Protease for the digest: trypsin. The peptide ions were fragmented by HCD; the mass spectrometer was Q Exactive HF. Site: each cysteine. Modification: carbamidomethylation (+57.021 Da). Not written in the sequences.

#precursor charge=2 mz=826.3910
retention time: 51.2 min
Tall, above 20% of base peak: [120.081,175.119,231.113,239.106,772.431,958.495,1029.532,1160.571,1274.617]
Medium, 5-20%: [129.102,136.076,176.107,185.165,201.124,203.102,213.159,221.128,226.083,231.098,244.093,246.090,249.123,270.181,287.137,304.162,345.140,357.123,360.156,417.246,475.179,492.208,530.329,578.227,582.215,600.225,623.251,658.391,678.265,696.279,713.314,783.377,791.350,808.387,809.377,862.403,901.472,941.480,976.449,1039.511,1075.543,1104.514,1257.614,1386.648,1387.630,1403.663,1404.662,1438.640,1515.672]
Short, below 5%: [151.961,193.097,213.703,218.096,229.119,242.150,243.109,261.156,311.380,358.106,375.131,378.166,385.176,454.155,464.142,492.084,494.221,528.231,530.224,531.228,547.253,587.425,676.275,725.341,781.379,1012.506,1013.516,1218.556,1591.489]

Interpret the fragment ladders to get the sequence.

Precursor at m/z 826.3910 and 2+, hence neutral mass 1650.767 Da.

y series, read from the C-terminus, starting from water plus a proton (19.018):
y1 175.119: +156.101 = R
y2 304.162: +129.043 = E
y3 417.246: +113.084 = L/I
y4 530.329: +113.083 = L/I
y5 658.391: +128.062 = Q
y6 772.431: +114.040 = N
y7 901.472: +129.041 = E
y8 958.495: +57.023 = G
y9 1029.532: +71.037 = A
y10 1160.571: +131.039 = M
y11 1274.617: +114.046 = N
y12 1403.663: +129.046 = E
How far from the last y ion to MH+? 248.11 = maybe F + T; order not shown

b series, read from the N-terminus, starting from a proton (1.007):
b2 249.123: +248.116 = maybe F + T; order not shown
b3 378.166: +129.043 = E
b4 492.208: +114.042 = N
b5 623.251: +131.043 = M

Combined: <248.116>ENMAGENQLLER. These steps give only the mass of each gap. Read L as L or I.

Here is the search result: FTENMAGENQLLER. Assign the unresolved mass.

FT accounts for the 248.116 gap (calc. 248.116).
The whole peptide comes to 1650.767 Da, against 1650.767 measured.

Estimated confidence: 0.99
Annotation: 120.081 is immonium F; 175.119 is y1; 203.102 is internal TE-CO; 218.096 is internal NM-CO; 221.128 is a2; 226.083 is internal EN-H2O; 231.098 is internal TE; 231.113 is b2-H2O; 242.150 is internal QL; 243.109 is internal NQ; 244.093 is internal EN; 246.090 is internal NM; 249.123 is b2; 287.137 is y2-NH3; 304.162 is y2; 345.140 is internal TEN; 357.123 is internal ENM-H2O; 360.156 is b3-H2O; 375.131 is internal ENM; 378.166 is b3; 417.246 is y3; 475.179 is b4-NH3; 492.208 is b4; 530.329 is y4; 623.251 is b5; 658.391 is y5; 676.275 is b6-H2O; 772.431 is y6; 901.472 is y7; 958.495 is y8; 1012.506 is y9-NH3; 1013.516 is y9-NH3 13C; 1029.532 is y9; 1160.571 is y10; 1274.617 is y11; 1403.663 is y12; 1404.662 is y12 13C